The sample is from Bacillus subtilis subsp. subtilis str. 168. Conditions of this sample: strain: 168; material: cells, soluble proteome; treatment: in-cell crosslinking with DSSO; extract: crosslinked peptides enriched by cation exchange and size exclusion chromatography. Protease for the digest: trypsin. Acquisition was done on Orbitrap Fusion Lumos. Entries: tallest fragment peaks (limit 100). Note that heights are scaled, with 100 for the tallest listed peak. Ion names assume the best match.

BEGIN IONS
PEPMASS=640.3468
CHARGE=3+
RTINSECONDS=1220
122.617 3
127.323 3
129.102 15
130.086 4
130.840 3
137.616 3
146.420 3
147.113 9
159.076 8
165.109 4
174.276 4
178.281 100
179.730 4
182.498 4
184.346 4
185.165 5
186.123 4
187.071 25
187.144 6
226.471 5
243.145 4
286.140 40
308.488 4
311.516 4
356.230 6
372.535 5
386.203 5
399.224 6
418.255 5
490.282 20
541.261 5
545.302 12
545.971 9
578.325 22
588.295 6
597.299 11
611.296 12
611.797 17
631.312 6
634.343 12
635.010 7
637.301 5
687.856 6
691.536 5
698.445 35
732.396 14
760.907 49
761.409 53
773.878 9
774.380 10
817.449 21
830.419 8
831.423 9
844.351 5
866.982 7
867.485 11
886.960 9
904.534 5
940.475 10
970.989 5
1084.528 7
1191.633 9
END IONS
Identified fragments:
  129.102 y1-H2O
  130.086 y1-NH3
  147.113 y1
  159.076 a2
  186.123 GK internal
  187.071 b2
  187.144 y3^2+
  243.145 GGK internal
  286.140 b3
  356.230 IGGK internal
  399.224 b4
  418.255 y7^2+
  490.282 y9^2+
  545.302 y16^3+
  578.325 y17^3+
  611.296 b13^2+
  611.797 b13^2+ isotope
  634.343 precursor-H2O^3+
  698.445 y6
  732.396 y14^2+
  760.907 y15^2+
  761.409 y15^2+ isotope
  773.878 b16^2+
  774.380 b16^2+ isotope
  817.449 y16^2+
  830.419 b17^2+
  866.982 y17^2+
  867.485 y17^2+ isotope
  886.960 b18^2+
  940.475 b10
  1084.528 b12
  1191.633 y11
Peptide call: GEVIGGKSPDSGHPVELIK
Reliability: 99%
Lower-ranked matches: none
Modified residues: none
Chemical formula: C84H139N23O28
Theoretical neutral mass: 1918.0160 Da
Precursor mass error: +1.3 ppm
Explained intensity: 66%
Cleavages seen: 11 of 18
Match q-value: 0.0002
Taxon: Bacillus subtilis
Order not fixed by the main ion series: G1-E2, G6-S8, P9-D10, S11-G12, P14-E16